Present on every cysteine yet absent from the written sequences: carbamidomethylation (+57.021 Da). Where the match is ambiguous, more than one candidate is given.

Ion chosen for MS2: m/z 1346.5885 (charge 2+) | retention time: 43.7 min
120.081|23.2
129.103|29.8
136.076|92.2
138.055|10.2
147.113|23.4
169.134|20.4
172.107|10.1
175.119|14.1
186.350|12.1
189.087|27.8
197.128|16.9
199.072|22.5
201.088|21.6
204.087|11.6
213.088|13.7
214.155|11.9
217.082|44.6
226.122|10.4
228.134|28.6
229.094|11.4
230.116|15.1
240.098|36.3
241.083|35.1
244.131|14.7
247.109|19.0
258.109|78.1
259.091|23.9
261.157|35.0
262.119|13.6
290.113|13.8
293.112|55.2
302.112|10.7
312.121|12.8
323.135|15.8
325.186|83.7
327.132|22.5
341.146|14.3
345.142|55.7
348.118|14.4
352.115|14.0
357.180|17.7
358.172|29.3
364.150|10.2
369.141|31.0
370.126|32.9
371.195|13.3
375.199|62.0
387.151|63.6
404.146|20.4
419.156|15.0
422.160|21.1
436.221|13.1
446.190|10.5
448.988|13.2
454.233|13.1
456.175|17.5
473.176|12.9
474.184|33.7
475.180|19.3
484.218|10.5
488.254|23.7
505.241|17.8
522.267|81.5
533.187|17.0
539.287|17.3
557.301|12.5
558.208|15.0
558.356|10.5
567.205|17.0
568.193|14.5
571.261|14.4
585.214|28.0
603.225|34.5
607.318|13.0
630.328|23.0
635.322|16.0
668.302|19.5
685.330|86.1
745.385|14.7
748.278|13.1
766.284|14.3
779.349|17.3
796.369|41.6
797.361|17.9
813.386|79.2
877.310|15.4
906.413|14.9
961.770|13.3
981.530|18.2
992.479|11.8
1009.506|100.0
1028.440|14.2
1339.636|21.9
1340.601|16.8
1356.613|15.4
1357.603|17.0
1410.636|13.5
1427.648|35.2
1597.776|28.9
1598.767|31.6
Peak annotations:
y1 +K	147.113
y2 +N	261.157
y3 +N	375.199
y4 +F	522.267
y5 +Y	685.330
y6 +Q	813.386
y8 +PV	1009.506
y10 +W[Dioxidation]E	1356.613
y11 +A	1427.648
y13 +GI	1597.776
b2 +SE	217.082
b3 +Q	345.142
b4 +E	474.184
b5 +E	603.225
b6 +Y	766.284
y1-H2O	129.103
y2-NH3	244.131
y3-NH3	358.172
y4-NH3	505.241
y5-NH3	668.302
y6-NH3	796.369
y8-NH3	992.479
y11-NH3	1410.636
b2-H2O	199.072
b3-H2O	327.132
b4-H2O	456.175
b5-H2O	585.214
b6-H2O	748.278
b7-H2O	877.310
a2	189.087
a4	446.190
PV-CO internal	169.134
PV internal	197.128
EA internal	201.088
VQ internal	228.134
NN internal	229.094
EQ-H2O internal	240.098
EE-H2O internal	241.083
EQ internal	258.109
EE internal	259.091
FN internal	262.119
AW[Dioxidation] internal	290.113
EY internal	293.112
PVQ internal	325.186
W[Dioxidation]E internal	348.118
YEA internal	364.150
EQE-H2O internal	369.141
AEGI internal	371.195
EQE internal	387.151
AW[Dioxidation]E internal	419.156
PVQY internal	488.254
PVQYF internal	635.322
Imm-F	120.081
Imm-Y	136.076
y13 iso1	1598.767
Best candidate: SEQEEYEAEGIAW[Dioxidation]EPVQYFNNK
Chance of being right: 90%
Formula: C119H166N28O44 | Error: +0.4 ppm | Intensity explained: 73% | Cleavages seen: 15 of 21 | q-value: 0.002 | Species: Homo sapiens | Precursor neutral mass: 2691.162 Da

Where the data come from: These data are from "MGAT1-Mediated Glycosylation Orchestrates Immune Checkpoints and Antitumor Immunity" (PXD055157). The sample originates from Homo sapiens. The peptides result from digestion with trypsin. Recorded with HCD fragmentation (instrument: Q Exactive Plus).